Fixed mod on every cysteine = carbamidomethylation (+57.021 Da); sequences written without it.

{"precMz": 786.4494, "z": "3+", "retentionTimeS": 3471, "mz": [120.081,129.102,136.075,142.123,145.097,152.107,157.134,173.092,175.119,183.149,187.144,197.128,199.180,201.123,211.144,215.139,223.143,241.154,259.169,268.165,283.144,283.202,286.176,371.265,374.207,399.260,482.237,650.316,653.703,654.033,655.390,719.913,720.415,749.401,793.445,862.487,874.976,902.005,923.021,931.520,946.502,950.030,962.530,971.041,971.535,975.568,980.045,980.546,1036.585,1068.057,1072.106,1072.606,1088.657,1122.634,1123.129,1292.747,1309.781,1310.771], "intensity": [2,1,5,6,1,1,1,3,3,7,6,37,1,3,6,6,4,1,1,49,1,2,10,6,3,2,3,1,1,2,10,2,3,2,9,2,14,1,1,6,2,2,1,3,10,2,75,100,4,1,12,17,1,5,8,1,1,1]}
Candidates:
1) ITALPLYFEGFLLIKRSGYR (confident)
Molecular formula: C114H177N27O27 | Calculated mass: 2356.3307 Da | Error: -1.8 ppm | Matched intensity: 92% | Protein's organism: Homo sapiens | Neutral mass: 2356.326 Da
Ions assigned: y1 at 175.119 | y4 at 482.237 | y11 at 1309.781 | y11^2 at 655.390 | y12^2 at 719.913 | y13^2 at 793.445 | y14^2 at 874.976 | y15^2 at 931.520 | y16^2 at 980.045 | y17^2 at 1036.585 | y18^2 at 1072.106 | y19^2 at 1122.634 | b2 at 215.139 | b3 at 286.176 | b4 at 399.260 | y6-NH3 at 749.401 | y7-NH3 at 862.487 | y8-NH3 at 975.568 | y9-NH3 at 1088.657 | y11-NH3 at 1292.747 | y16-H2O^2 at 971.041 | y16-NH3^2 at 971.535 | b2-H2O at 197.128 | b3-H2O at 268.165 | a2 at 187.144 | a4 at 371.265 | int. TA-CO at 145.097 | int. TA at 173.092 | int. LP-CO at 183.149 | int. LP at 211.144 | int. PLY at 374.207 | int. PLYFE at 650.316 | imm. F at 120.081 | imm. Y at 136.075 | y12^2 13C at 720.415 | y16^2 13C at 980.546 | y18^2 13C at 1072.606 | y19^2 13C at 1123.129

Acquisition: The analysed material came from Homo sapiens. Protein digestion was performed with trypsin. These are HCD spectra.